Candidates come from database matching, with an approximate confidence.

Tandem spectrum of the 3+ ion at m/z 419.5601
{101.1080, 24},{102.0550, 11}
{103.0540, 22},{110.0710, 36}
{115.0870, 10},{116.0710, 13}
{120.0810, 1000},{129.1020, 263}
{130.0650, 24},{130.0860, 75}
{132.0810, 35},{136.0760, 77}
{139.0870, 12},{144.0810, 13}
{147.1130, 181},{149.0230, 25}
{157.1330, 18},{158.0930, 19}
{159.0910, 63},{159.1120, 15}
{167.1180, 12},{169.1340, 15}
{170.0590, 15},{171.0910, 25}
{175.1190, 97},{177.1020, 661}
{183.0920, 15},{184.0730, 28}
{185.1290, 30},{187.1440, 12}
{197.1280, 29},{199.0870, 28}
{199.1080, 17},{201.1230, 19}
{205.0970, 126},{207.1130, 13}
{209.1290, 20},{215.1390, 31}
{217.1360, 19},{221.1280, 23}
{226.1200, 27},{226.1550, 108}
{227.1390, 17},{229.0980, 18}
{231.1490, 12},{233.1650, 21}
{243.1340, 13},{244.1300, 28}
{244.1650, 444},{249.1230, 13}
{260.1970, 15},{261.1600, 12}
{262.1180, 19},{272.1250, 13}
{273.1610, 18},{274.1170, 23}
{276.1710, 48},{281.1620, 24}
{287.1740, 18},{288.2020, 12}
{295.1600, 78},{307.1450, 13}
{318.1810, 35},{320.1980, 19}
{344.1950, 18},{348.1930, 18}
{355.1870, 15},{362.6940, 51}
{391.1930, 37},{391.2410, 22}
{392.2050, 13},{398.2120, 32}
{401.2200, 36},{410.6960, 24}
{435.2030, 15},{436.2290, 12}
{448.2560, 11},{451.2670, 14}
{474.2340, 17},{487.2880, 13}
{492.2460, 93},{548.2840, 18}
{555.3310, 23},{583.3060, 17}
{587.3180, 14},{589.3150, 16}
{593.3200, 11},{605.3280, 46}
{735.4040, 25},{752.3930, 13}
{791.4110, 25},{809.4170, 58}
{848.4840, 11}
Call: GFGFLTFKDPK (very strong, 99%)
Chemical formula: C62H89N13O15
Calculated monoisotopic mass: 1255.6601 Da
Matched intensity: 67%
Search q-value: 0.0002
Protein's organism: Neurospora crassa
Marked peaks:
imm(K): 101.1080
imm(F): 120.0810
y1-H2O+: 129.1020
y1-NH3+: 130.0860
y1+: 147.1130
a2+: 177.1020
LT-CO internal: 187.1440
LT-H2O internal: 197.1280
b2+: 205.0970
LT internal: 215.1390
TF-CO internal: 221.1280
y2-H2O+: 226.1550
y2-NH3+: 227.1390
FL-CO internal: 233.1650
KD internal: 244.1300
y2+: 244.1650
TF internal: 249.1230
FL internal: 261.1600
b3+: 262.1180
FK internal: 276.1710
GFL internal: 318.1810
y4+: 487.2880
TFKD internal: 492.2460
y6+: 735.4040
y7+: 848.4840

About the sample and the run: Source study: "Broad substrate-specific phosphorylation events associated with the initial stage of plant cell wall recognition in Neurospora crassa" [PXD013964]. Biological source: Neurospora crassa. Sample details: strain: FGSC 2489; genotype: wild type; medium: Vogel's salts, pre-grown on 2% sucrose; treatment: glucomannodextrins; dose: 2 mM; time: 2 minute. The protein sample was treated with trypsin for digestion. Acquired on Q Exactive.